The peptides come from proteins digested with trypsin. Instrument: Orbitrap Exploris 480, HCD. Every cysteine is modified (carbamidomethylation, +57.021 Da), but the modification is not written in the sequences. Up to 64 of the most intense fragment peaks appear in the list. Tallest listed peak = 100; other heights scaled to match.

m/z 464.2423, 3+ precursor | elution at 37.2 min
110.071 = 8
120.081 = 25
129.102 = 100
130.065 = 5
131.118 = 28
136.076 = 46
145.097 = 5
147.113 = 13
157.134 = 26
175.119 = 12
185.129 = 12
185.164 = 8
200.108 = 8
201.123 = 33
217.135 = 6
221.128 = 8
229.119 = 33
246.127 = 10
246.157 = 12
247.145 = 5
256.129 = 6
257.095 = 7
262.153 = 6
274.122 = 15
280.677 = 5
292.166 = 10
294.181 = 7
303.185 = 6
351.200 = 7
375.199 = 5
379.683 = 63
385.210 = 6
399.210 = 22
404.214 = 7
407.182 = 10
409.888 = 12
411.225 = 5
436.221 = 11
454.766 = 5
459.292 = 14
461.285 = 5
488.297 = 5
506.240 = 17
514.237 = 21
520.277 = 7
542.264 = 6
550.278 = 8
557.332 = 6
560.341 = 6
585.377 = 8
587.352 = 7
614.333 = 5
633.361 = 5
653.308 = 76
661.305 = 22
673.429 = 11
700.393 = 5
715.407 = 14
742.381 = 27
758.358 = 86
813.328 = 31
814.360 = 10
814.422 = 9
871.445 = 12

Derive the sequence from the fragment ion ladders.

With a charge of 3+, the precursor at m/z 464.2423 amounts to 1389.705 Da as a neutral molecule.

Beginning at water plus a proton (19.018), read the y ions from the C-terminus:
y1 175.119: +156.101 = R
y2 262.153: +87.034 = S
y3 399.210: +137.057 = H
y4 514.237: +115.027 = D
y5 661.305: +147.068 = F
y6 758.358: +97.053 = P
y7 871.445: +113.087 = L/I
The whole peptide (MH+) lies 519.27 above the last y ion, matching a gap (residues unknown)

b series | from N-terminus | start H+ (1.007):
b2 292.166: +291.159 = perhaps K + Y (order unknown)
b4 520.277: +228.111 = perhaps D + L/I, or E + V, or M + P (order unknown)
b5 633.361: +113.084 = L/I

Reading, N- to C-terminus: {291.159}{228.111}LPFDHSR (unresolved stretches are given as masses). L is written for L/I.

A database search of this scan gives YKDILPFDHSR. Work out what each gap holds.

The gap of 291.159 is YK, calculated 291.158.
The gap of 228.111 is DI, calculated 228.111.
Total: 1389.704 Da calculated, 1389.705 Da from the precursor.

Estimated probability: 0.99
Explained peaks:
175.119 y1
262.153 y2
399.210 y3
200.108 y3²⁺
514.237 y4
661.305 y5
758.358 y6
379.683 y6²⁺
871.445 y7
436.221 y7²⁺
550.278 y9²⁺
614.333 y10²⁺
409.888 y10³⁺
292.166 b2
520.277 b4
633.361 b5
110.071 imm. H
120.081 imm. F
136.076 imm. Y